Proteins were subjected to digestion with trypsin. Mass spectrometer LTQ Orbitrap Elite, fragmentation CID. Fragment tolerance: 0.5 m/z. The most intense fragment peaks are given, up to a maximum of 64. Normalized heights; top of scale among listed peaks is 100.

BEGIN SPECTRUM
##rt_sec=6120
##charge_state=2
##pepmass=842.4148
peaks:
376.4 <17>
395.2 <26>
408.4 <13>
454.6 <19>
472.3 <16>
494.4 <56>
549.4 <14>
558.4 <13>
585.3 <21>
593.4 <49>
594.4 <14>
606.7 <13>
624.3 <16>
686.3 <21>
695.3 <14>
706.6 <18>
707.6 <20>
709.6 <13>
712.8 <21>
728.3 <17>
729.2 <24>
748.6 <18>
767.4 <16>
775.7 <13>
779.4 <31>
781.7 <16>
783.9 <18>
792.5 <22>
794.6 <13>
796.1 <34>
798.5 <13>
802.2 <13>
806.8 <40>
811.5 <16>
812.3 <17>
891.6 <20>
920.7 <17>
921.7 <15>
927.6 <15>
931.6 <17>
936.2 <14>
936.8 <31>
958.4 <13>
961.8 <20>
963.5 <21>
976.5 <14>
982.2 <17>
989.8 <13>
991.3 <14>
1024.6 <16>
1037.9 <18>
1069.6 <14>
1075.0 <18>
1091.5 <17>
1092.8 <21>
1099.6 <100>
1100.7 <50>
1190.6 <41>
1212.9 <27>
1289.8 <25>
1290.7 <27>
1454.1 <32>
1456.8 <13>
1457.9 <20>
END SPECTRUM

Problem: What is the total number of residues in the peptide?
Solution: Number of residues: 14.

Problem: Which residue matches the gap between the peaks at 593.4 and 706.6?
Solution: Gap: 113.2 | Match: leucine or isoleucine (L/I) | Residue mass: 113.1

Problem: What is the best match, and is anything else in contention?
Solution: NLDEIYDDLVVYGR
Confidence: 0.99
Runners-up: nothing close

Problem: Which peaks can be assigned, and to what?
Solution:
y3 395.2
b4 472.3
y4 494.4
b5 585.3
y5 593.4
y5 isotope 594.4
y6 706.6
b6 748.6
b9 1091.5
y9 1099.6
y9 isotope 1100.7
b10 1190.6
b11 1289.8
y12 1456.8

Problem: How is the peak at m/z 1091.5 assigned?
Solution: It is b9 at m/z 1091.5: the first 9 residues (NLDEIYDDL), charge 1+.

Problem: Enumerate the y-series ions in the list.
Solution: y3, y4, y5, y6, y9 and y12.

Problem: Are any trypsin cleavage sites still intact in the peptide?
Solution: Missed cleavages: none.

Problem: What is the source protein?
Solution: NAD-dependent epimerase/dehydratase domain-containing protein (CAMPLR22A2D_LOCUS4794, A0A7H4LNH6, Triticum aestivum), residues 345 to 358 (not unique: other genes encoding it, 2).